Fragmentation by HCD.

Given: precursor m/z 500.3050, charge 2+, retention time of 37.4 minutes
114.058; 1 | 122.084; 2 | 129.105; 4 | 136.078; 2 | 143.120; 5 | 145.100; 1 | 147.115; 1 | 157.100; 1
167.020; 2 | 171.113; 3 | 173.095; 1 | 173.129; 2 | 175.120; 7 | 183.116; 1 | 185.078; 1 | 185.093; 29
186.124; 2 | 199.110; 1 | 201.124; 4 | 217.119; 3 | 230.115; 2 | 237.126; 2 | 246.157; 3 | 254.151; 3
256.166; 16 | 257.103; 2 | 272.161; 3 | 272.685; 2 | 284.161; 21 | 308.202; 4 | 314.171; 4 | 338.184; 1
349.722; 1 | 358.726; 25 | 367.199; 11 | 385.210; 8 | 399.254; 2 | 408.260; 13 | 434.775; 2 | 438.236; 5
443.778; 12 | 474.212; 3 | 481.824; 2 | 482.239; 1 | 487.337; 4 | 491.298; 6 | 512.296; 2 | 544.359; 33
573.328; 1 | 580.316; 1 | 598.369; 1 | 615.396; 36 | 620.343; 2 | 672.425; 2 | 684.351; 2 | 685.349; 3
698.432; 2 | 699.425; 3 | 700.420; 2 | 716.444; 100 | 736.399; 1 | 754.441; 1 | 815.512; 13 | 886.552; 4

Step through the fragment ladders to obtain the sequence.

The 2+ precursor ion, m/z 500.3050, has neutral mass 998.595 Da.

y ladder (C-terminus first), start = water + proton (19.018):
y1 175.120: +156.102 = R
y2 246.157: +71.037 = A
y4 487.337: +241.180 = a gap (could be K + L/I, in either order)
y5 544.359: +57.022 = G
y6 615.396: +71.037 = A
y7 716.444: +101.048 = T
y8 815.512: +99.068 = V
y9 886.552: +71.040 = A
The whole peptide (MH+) lies 113.05 above the last y ion, matching A with the terminal +42.01

b series, reading in from the N-terminus, initial value a proton (1.007):
b2 185.093: +184.086 = a gap (could be P + S, in either order)
b3 284.161: +99.068 = V
b4 385.210: +101.049 = T
b? 754.441: +369.231 = residues not identified by this step
From the final b ion to the full peptide (MH+, water subtracted): 227.15 = a gap (could be A + R, or K + V, in either order)

Reading, N- to C-terminus: (ac)-AAVTAG[241.180 Da]AR (unresolved stretches are given as masses).

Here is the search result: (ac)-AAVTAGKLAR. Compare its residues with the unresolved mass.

- KL: calculated 241.179, observed 241.180
The peptide's calculated mass is 998.587 Da.

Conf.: confident, 99%
Annotation:
175.12	y1 +R
246.16	y2 +A
487.34	y4 +KL
544.36	y5 +G
272.69	y5++
615.40	y6 +A
308.20	y6++
716.44	y7 +T
358.73	y7++
815.51	y8 +V
408.26	y8++
886.55	y9 +A
443.78	y9++
185.09	b2 +(ac)-AA
284.16	b3 +V
385.21	b4 +T
754.44	b8
598.37	y6-NH3
698.43	y7-H2O
349.72	y7-H2O++
399.25	y8-H2O++
434.78	y9-H2O++
367.20	b4-H2O
438.24	b5-H2O
157.10	a2
256.17	a3
491.30	prec-H2O++
171.11	int. AV
173.13	int. VT-CO
186.12	int. GK
201.12	int. VT
230.12	int. TAG
254.15	int. AVT-H2O
272.16	int. AVT